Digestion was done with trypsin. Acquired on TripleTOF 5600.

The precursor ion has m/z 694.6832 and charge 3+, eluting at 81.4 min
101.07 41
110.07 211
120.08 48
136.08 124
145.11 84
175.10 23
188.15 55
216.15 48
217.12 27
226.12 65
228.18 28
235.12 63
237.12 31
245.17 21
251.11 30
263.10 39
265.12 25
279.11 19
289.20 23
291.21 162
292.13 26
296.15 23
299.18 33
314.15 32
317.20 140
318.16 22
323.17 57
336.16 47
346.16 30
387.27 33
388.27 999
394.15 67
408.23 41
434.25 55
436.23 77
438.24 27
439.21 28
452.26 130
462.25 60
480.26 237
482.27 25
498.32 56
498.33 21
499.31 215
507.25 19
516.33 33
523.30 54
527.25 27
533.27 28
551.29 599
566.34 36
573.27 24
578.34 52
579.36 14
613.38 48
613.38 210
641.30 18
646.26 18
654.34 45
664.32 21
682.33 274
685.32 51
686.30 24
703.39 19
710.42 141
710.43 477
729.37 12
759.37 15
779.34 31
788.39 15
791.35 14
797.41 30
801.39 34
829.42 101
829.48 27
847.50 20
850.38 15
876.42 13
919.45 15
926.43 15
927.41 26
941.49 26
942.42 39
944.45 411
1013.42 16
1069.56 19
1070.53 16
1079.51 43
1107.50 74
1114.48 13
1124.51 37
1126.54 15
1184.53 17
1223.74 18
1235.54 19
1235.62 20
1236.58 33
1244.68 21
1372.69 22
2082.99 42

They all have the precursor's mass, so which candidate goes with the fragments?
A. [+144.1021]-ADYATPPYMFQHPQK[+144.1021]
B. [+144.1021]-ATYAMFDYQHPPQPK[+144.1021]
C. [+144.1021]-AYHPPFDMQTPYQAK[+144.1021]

Option B: [+144.1021]-ATYAMFDYQHPPQPK[+144.1021].

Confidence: 99%
Assigned peaks: immonium H = 110.07; immonium F = 120.08; immonium Y = 136.08; cleaved tag = 145.11; a1 = 188.15; b1 = 216.15; int. PQ = 226.12; int. HP = 235.12; int. TY-CO = 237.12; int. FD = 263.10; int. TY = 265.12; a2 = 289.20; y1 = 291.21; int. YQ = 292.13; b2-H2O = 299.18; b2 = 317.20; int. PPQ = 323.17; int. TYA = 336.16; y2 = 388.27; a3 = 452.26; b3-H2O = 462.25; b3 = 480.26; y3-H2O = 498.32; y3-NH3 = 499.31; y3 = 516.33; a4 = 523.30; b4 = 551.29; y4 = 613.38; a5 = 654.34; b5-H2O = 664.32; b5 = 682.33; y5 = 710.43; b6 = 829.42; y6 = 847.50; b7-H2O = 926.43; b7 = 944.45; b8 = 1107.50; b9 = 1235.54; y9-H2O = 1235.62